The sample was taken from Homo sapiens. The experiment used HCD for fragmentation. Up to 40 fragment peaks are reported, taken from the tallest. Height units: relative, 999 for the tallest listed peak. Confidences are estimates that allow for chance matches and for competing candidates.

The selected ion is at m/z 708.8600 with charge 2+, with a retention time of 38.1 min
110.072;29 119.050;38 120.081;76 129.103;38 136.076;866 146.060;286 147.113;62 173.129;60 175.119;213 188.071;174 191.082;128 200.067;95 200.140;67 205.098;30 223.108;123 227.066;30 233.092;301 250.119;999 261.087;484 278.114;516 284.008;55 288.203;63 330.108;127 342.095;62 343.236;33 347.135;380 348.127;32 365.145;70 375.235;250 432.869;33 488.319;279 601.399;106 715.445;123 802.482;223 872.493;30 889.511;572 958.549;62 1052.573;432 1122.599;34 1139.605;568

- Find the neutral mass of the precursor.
  Using (m/z − 1.00728) × 2, the mass is 1415.705 Da.

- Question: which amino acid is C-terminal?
  R, that is, arginine.

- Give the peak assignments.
  Imm-Y = 136.076 | y1 = 175.119 | a2 = 250.119 | b2-17 = 261.087 | b2 = 278.114 | y2 = 288.203 | b3-18 = 347.135 | b3 = 365.145 | y3 = 375.235 | y4 = 488.319 | y5 = 601.399 | y6 = 715.445 | y7 = 802.482 | y8 = 889.511 | y9 = 1052.573 | y10 = 1139.605

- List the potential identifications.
  1. NYSYSSNILSIR 0.99

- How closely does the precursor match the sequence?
  Compared with the calculated m/z (708.8595), the error amounts to +0.7 ppm.

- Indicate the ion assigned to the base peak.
  The annotation at m/z 250.119 is a2, which stands for the first 2 residues (NY), charge 1+, minus CO.

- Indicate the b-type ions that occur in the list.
  b2 and b3.